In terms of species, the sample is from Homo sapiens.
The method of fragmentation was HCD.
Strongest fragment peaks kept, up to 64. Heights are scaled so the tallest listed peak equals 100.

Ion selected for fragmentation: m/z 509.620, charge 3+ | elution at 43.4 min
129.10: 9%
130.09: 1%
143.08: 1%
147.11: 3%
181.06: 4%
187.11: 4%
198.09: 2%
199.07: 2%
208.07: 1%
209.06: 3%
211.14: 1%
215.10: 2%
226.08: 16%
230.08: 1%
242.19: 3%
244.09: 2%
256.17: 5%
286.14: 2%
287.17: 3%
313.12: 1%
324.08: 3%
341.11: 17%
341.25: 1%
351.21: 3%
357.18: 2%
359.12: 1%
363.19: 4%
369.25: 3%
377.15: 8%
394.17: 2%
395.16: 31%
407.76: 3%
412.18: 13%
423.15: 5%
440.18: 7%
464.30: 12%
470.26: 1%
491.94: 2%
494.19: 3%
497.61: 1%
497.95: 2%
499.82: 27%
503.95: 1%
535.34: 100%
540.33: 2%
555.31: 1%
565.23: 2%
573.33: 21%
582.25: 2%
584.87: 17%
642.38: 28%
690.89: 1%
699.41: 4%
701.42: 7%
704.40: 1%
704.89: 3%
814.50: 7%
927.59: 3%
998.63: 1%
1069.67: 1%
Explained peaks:
  147.11 y1
  363.19 y3
  573.33 y5
  287.17 y5++
  701.42 y6
  351.21 y6++
  814.50 y7
  407.76 y7++
  927.59 y8
  464.30 y8++
  998.63 y9
  499.82 y9++
  1069.67 y10
  535.34 y10++
  584.87 y11++
  642.38 y12++
  699.41 y13++
  244.09 b2
  359.12 b3
  129.10 y1-H2O
  130.09 y1-NH3
  555.31 y5-H2O
  690.89 y13-NH3++
  226.08 b2-H2O
  341.11 b3-H2O
  440.18 b4-H2O
  582.25 b6-H2O
  503.95 precursor-NH3+++
  143.08 AA internal
  187.11 DV-CO internal
  211.14 PI internal
  215.10 DV internal
  230.08 ND internal
  242.19 LK internal
  256.17 AAL internal
  286.14 DVA internal
  357.18 DVAA internal
  369.25 AALL internal
First choice: ENDVAALLKPISEK (prob. 99%)
Modifications: none
Formula: C67H115N17O23
Calculated mass: 1525.8352 Da
Share of listed intensity explained: 78%
Bond coverage: 11 of 13
Protein: Adenylyl cyclase-associated protein 2 (CAP2, P40123)
Protein positions: 100-113
Measured neutral mass: 1525.838 Da